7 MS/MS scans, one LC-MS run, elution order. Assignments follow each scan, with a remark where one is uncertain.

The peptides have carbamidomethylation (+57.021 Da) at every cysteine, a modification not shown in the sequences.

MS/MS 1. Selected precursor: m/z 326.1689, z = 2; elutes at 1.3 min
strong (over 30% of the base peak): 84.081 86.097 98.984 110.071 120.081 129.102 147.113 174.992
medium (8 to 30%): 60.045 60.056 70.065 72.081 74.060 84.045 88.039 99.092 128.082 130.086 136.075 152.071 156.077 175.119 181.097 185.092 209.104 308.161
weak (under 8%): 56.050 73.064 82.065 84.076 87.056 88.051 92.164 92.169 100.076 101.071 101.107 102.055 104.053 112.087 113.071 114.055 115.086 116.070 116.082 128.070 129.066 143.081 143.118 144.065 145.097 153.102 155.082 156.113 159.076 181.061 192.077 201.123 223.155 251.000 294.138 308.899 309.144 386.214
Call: unassigned

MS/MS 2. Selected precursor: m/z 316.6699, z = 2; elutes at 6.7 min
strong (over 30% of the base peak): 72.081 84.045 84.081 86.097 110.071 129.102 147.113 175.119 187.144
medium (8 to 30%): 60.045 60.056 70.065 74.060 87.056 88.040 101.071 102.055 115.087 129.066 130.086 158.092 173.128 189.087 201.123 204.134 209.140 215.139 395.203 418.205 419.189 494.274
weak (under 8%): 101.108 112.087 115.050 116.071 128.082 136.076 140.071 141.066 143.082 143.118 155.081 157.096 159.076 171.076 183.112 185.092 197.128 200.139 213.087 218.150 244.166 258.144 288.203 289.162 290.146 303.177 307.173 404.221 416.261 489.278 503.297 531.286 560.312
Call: unidentified

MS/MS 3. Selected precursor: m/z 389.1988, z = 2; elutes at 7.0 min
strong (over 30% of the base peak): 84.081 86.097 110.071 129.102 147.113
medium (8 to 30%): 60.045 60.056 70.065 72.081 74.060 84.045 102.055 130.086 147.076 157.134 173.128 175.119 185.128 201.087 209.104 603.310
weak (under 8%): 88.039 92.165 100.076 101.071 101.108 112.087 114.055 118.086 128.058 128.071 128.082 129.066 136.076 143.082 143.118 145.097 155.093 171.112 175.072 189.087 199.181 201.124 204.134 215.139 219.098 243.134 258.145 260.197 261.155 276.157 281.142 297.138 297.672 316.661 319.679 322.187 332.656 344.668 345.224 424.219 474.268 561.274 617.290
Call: unassigned

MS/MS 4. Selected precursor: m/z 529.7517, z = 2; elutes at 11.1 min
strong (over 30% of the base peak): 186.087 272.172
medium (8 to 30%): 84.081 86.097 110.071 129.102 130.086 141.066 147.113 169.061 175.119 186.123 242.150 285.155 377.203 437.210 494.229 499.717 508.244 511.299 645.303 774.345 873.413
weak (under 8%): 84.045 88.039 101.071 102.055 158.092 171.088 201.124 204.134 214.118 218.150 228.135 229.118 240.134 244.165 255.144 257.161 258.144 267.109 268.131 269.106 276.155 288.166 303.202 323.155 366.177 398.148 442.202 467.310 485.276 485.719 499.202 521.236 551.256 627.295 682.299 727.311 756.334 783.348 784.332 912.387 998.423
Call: ANVEHMTEK
Chance of being right: 99%
PTMs: none
Monoisotopic mass: 1057.4862 Da
Error: +2.5 ppm
Bonds covered: 8 of 8
Species: Mus musculus
Marked peaks:
147.11 y1 +K
276.16 y2 +E
377.20 y3 +T
508.24 y4 +M
645.30 y5 +H
323.16 y5^2
774.35 y6 +E
873.41 y7 +V
437.21 y7^2
494.23 y8^2 +N
186.09 b2 +AN
285.16 b3 +V
551.26 b5 +EH
682.30 b6 +M
783.35 b7 +T
912.39 b8 +E
129.10 y1-H2O
130.09 y1-NH3
258.14 y2-H2O
627.30 y5-H2O
756.33 y6-H2O
485.72 y8-NH3^2
169.06 b2-NH3
268.13 b3-NH3
158.09 a2
257.16 a3
521.24 precursor-NH3^2
186.12 internal NV-CO
201.12 internal VE-CO
214.12 internal NV
229.12 internal VE
267.11 internal EH
269.11 internal HM
366.18 internal VEH
398.15 internal EHM
84.05 E-H2O immonium
84.08 K-NH3 immonium
102.06 E immonium
110.07 H immonium

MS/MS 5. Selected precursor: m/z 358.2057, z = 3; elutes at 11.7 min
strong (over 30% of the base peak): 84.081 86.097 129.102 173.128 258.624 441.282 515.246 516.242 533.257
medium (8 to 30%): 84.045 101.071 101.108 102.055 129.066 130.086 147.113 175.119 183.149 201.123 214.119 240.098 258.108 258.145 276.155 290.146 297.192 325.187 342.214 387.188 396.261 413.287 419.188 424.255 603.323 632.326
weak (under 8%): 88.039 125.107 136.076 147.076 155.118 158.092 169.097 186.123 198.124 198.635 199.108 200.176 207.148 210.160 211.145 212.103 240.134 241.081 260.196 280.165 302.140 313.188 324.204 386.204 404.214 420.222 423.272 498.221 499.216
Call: KVNVVEQEK
Chance of being right: 99%
PTMs: none
Monoisotopic mass: 1071.5924 Da
Error: +2.6 ppm
Bonds covered: 6 of 8
Marked peaks:
147.11 y1 +K
276.16 y2 +E
404.21 y3 +Q
533.26 y4 +E
632.33 y5 +V
342.21 b3 +KVN
441.28 b4 +V
129.10 y1-H2O
130.09 y1-NH3
258.15 y2-H2O
386.20 y3-H2O
387.19 y3-NH3
515.25 y4-H2O
210.16 b2-H2O
211.15 b2-NH3
324.20 b3-H2O
325.19 b3-NH3
423.27 b4-H2O
424.26 b4-NH3
101.11 a1
200.18 a2
413.29 a4
313.19 internal VNV
84.05 E-H2O immonium
84.08 K-NH3 immonium
101.07 Q immonium
102.06 E immonium

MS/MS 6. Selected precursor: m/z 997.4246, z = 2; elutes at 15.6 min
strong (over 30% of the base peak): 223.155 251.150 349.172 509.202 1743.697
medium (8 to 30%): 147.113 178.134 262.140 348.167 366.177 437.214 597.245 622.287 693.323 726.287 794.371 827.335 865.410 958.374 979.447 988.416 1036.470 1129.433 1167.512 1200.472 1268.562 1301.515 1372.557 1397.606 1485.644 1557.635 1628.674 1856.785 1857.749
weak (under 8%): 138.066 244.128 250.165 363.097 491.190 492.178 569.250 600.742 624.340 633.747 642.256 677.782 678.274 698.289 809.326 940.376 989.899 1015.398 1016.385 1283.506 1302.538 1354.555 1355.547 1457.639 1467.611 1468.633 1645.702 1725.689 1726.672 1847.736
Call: HLDACETMGNATAICSDK
Chance of being right: 99%
PTMs: only the fixed ones
Monoisotopic mass: 1992.8339 Da
Error: +0.4 ppm
Bonds covered: 17 of 17
Marked peaks:
147.11 y1 +K
262.14 y2 +D
349.17 y3 +S
509.20 y4 +C
622.29 y5 +I
693.32 y6 +A
794.37 y7 +T
865.41 y8 +A
979.45 y9 +N
1036.47 y10 +G
1167.51 y11 +M
1268.56 y12 +T
1397.61 y13 +E
1557.64 y14 +C
1628.67 y15 +A
1743.70 y16 +D
1856.79 y17 +L
251.15 b2 +HL
366.18 b3 +D
437.21 b4 +A
597.25 b5 +C
726.29 b6 +E
827.34 b7 +T
958.37 b8 +M
1015.40 b9 +G
1129.43 b10 +N
1200.47 b11 +A
600.74 b11^2
1301.52 b12 +T
1372.56 b13 +A
1485.64 b14 +I
1847.74 b17 +CSD
244.13 y2-H2O
491.19 y4-H2O
492.18 y4-NH3
1725.69 y16-H2O
1726.67 y16-NH3
348.17 b3-H2O
809.33 b7-H2O
1283.51 b12-H2O
642.26 b12-H2O^2
1354.56 b13-H2O
1355.55 b13-NH3
677.78 b13-H2O^2
678.27 b13-NH3^2
223.16 a2
569.25 a5
698.29 a6
988.42 precursor-H2O^2
363.10 internal CSD

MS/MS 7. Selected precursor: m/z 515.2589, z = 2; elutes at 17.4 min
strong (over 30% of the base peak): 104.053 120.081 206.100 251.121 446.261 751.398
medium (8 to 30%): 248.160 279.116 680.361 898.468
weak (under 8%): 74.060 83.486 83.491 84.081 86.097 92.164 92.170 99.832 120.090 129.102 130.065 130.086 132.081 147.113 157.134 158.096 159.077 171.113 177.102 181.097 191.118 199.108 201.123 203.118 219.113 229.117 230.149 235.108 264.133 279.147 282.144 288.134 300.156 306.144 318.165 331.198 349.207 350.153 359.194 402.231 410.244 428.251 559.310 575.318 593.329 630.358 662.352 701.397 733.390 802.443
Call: MFASFPTTK
Chance of being right: 99%
PTMs: none
Monoisotopic mass: 1028.5001 Da
Error: +3.1 ppm
Bonds covered: 8 of 8
Marked peaks:
147.11 y1 +K
248.16 y2 +T
349.21 y3 +T
446.26 y4 +P
593.33 y5 +F
680.36 y6 +S
751.40 y7 +A
898.47 y8 +F
279.12 b2 +MF
350.15 b3 +A
129.10 y1-H2O
130.09 y1-NH3
230.15 y2-H2O
331.20 y3-H2O
428.25 y4-H2O
575.32 y5-H2O
662.35 y6-H2O
733.39 y7-H2O
251.12 a2
159.08 internal AS
171.11 internal PT-CO
181.10 internal PT-H2O
191.12 internal FA-CO
199.11 internal PT
219.11 internal FA
235.11 internal SF
282.14 internal PTT-H2O
288.13 internal FAS-H2O
300.16 internal PTT
306.14 internal FAS
74.06 T immonium
84.08 K-NH3 immonium
104.05 M immonium
120.08 F immonium

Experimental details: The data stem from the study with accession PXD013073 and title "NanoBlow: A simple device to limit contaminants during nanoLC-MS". The sample under study is from Mus musculus. Sample details: material: brain tryptic digest; dose: 500 ng peptide injected. Protease used: trypsin. Spectra were acquired by HCD fragmentation; the instrument was Q Exactive.